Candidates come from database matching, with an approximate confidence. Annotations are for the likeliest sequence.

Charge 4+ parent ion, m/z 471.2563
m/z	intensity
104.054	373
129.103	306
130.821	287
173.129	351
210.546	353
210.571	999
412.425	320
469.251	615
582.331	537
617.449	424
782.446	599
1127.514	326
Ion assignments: 104.05: imm. M | 129.10: y1-H2O | 469.25: y5 | 582.33: y6 | 782.45: y8
Proposed sequence: MGRPAVEVIM(+15.99)TVLHAGGK [long shot]; else M(+15.99)GRPAVEVIMTVLHAGGK [long shot]
Too few site-determining ions to place the modification firmly.
Observed mass: 1880.996 Da

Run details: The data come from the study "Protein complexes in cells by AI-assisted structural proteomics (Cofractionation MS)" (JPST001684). The sample was sourced from Bacillus subtilis subsp. subtilis str. 168. Recorded for this sample: strain: 168. Proteolytic enzyme: trypsin. Instrument | Q Exactive.